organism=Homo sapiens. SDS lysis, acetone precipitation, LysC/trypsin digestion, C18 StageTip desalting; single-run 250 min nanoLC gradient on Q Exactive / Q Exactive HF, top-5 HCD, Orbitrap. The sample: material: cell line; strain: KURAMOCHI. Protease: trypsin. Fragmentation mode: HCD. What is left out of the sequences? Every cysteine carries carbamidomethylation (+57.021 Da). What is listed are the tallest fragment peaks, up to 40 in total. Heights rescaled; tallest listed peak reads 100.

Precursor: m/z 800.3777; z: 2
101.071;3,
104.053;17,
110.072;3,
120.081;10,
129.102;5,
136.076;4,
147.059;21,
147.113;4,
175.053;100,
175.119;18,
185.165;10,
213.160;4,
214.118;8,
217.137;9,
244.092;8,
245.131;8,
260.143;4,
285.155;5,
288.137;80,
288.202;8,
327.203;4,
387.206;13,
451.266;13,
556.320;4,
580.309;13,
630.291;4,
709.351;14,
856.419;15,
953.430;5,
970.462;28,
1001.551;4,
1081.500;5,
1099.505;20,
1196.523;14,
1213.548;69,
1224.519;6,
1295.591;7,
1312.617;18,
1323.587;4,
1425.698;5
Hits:
- (carb)-MLVNENFEEYLR (confidence 99%)
PTMs: carbamylation on the N-terminus
Mass error: +0.6 ppm
Protein: Retinol-binding protein 1 (RBP1, P09455)
Protein positions: 11-22
Measured neutral mass: 1598.741 Da
Identified fragments: 104.053 -> imm(M), 120.081 -> imm(F), 136.076 -> imm(Y), 147.059 -> a1, 175.053 -> b1, 175.119 -> y1, 185.165 -> internal LV-CO, 213.160 -> internal LV, 214.118 -> internal VN, 244.092 -> internal NE, 260.143 -> a2, 288.137 -> b2, 288.202 -> y2, 327.203 -> internal LVN, 387.206 -> b3, 451.266 -> y3, 580.309 -> y4, 630.291 -> b5, 709.351 -> y5, 856.419 -> y6, 953.430 -> y7-NH3, 970.462 -> y7, 1081.500 -> y8-H2O, 1099.505 -> y8, 1196.523 -> y9-NH3, 1213.548 -> y9, 1295.591 -> y10-NH3, 1312.617 -> y10, 1425.698 -> y11